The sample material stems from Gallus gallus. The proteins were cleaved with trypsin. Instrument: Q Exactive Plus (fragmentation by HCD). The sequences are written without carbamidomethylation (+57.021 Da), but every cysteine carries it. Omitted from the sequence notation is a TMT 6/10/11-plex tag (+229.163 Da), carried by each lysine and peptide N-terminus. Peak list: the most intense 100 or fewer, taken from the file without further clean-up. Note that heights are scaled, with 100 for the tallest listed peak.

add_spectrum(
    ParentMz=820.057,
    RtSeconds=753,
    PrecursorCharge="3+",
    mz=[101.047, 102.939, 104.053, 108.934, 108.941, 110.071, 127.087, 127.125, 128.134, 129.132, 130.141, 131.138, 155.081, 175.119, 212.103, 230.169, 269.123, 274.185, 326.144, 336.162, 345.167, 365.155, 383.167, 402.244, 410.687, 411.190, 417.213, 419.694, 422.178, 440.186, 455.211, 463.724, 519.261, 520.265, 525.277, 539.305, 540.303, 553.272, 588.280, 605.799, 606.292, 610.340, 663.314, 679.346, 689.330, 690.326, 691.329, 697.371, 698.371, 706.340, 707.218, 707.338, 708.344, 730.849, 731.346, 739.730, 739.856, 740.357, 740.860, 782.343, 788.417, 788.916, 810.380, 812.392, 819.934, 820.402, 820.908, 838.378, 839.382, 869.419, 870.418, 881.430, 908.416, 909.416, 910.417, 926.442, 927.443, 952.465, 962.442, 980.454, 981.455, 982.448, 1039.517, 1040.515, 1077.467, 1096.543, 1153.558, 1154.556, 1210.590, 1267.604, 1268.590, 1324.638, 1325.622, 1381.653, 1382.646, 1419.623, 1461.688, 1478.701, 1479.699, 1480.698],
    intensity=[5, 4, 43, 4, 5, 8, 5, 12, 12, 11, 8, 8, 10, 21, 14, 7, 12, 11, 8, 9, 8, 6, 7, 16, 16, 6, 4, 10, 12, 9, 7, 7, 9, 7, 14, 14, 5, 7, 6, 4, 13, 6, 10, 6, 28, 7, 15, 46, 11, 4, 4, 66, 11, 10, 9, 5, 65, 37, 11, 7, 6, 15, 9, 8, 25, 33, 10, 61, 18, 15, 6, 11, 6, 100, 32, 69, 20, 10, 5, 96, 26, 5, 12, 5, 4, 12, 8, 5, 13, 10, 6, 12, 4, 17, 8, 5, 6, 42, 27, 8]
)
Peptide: DSSSTMAAPGGGGGGLGGDSAHQVR, high, 99%
Modifications: only the fixed ones
Monoisotopic mass: 2457.1506 Da
Share of listed intensity explained: 80%
Backbone bonds with an ion: 22 of 24
Organism: Gallus gallus
Measured neutral mass: 2457.149 Da
Explained peaks:
104.053: imm M
110.071: imm H
127.087: int(PG-CO)
127.125: reporter
128.134: reporter
129.132: reporter
130.141: reporter
131.138: reporter
155.081: int(PG)
175.119: y_1
212.103: int(PGG)
230.169: intact tag
269.123: int(PGGG)
274.185: y_2
326.144: int(PGGGG)
383.167: int(PGGGGG)
402.244: y_3
455.211: y_9-NH3(2+)
463.724: y_9(2+)
519.261: b_3
539.305: y_4
588.280: b_4-H2O
605.799: y_13(2+)
606.292: b_4
610.340: y_5
679.346: a_5
689.330: b_5-H2O
691.329: y_16(2+)
697.371: y_6
698.371: y_6 13C
707.338: b_5
708.344: b_5 13C
730.849: y_17-H2O(2+)
731.346: y_17-H2O(2+) 13C
739.856: y_17(2+)
740.357: y_17(2+) 13C
740.860: y_17(2+) 13C2
810.380: a_6
812.392: y_7
838.378: b_6
839.382: b_6 13C
869.419: y_8
870.418: y_8 13C
909.416: b_7
910.417: b_7 13C
926.442: y_9
927.443: y_9 13C
962.442: b_8-H2O
980.454: b_8
981.455: b_8 13C
1039.517: y_10
1040.515: y_10 13C
1096.543: y_11
1153.558: y_12
1154.556: y_12 13C
1210.590: y_13
1267.604: y_14
1324.638: y_15
1381.653: y_16
1382.646: y_16 13C
1419.623: b_15
1461.688: y_17-NH3
1478.701: y_17
1479.699: y_17 13C
1480.698: y_17 13C2